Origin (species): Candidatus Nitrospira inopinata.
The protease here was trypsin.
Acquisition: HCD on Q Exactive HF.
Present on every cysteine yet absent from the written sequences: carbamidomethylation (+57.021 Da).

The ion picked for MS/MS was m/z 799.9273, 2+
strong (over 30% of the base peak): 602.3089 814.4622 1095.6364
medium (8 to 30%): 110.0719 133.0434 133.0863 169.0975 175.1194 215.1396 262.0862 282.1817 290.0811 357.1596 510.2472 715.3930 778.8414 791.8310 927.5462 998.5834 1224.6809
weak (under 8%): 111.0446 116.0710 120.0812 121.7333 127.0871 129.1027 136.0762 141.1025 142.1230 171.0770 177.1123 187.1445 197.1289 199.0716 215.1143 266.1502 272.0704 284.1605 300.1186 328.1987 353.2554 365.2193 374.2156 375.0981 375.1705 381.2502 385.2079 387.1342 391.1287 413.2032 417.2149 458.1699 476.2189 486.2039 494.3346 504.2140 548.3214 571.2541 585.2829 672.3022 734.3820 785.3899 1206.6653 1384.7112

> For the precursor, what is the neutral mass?
Computed: 1597.840 Da. Method: (m/z − 1.00728) × 2.

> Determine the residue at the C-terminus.
Arginine (R)

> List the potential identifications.
LTCEPAIVLPMAQR - 99%

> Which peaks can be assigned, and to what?
1095.6364 y10, 602.3089 y5, 814.4622 y7, 715.3930 y6, 357.1596 b3-H2O, 290.0811 internal CE, 927.5462 y8, 133.0434 imm. C(cam), 262.0862 internal TC, 1224.6809 y11, 175.1194 y1, 998.5834 y9, 282.1817 internal PAI, 169.0975 internal PA, 215.1396 b2, 381.2502 internal PAIV, 375.1705 b3, 187.1445 a2, 391.1287 internal TCE, 1384.7112 y12, 585.2829 y5-NH3, 504.2140 b4, 494.3346 internal PAIVL, 197.1289 b2-H2O, 672.3022 b6, 548.3214 y10++, 272.0704 internal CE-H2O, 141.1025 internal PA-CO, 486.2039 b4-H2O, 476.2189 a4, 387.1342 internal CEP, 374.2156 y3, 458.1699 internal CEPA, 785.3899 b7, 1206.6653 y11-H2O, 734.3820 y13-H2O++

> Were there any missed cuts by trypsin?
No, none.

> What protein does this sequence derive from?
Urease subunit alpha (ureC, A0A0S4KV95), residues 557 to 570.

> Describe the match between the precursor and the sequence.
+5.0 ppm, based on a calculated m/z of 799.9233.

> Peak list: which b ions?
b2, b3, b4, b6 and b7.